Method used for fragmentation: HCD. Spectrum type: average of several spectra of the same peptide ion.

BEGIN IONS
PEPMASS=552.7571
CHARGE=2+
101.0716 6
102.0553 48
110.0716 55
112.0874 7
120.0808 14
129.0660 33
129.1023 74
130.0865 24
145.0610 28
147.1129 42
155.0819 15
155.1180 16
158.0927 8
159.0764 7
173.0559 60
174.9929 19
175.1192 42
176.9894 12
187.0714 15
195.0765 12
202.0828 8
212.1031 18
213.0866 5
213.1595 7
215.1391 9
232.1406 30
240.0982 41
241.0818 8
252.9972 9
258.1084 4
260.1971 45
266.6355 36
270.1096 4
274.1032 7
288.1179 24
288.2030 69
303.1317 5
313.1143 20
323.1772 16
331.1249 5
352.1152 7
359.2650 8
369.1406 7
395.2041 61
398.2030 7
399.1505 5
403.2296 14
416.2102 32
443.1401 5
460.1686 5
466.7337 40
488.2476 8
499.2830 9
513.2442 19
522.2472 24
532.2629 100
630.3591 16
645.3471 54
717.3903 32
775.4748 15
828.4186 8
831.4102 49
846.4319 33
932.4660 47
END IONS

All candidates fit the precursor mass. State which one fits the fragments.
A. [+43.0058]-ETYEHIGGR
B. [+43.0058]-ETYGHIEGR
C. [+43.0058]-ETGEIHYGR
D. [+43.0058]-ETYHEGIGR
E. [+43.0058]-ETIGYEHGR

Pick C, [+43.0058]-ETGEIHYGR. How many b and y ions does each candidate match? 8 for A, 8 for B, 15 for C, 8 for D and 8 for E.

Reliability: high, 99%
Assigned peaks: imm E (102.06), imm H (110.07), imm R-NH3 (112.09), a1+ (145.06), y1-NH3+ (158.09), internal-TG (159.08), b1+ (173.06), y1+ (175.12), internal-GE (187.07), y2+ (232.14), y4++ (266.64), internal-TGE-H2O (270.11), b2+ (274.10), internal-TGE (288.12), a3+ (303.13), b3-H2O+ (313.11), y5++ (323.18), b3+ (331.12), y3+ (395.20), y7++ (416.21), b4+ (460.17), y8++ (466.73), y4+ (532.26), y5+ (645.35), y7+ (831.41), y8+ (932.47)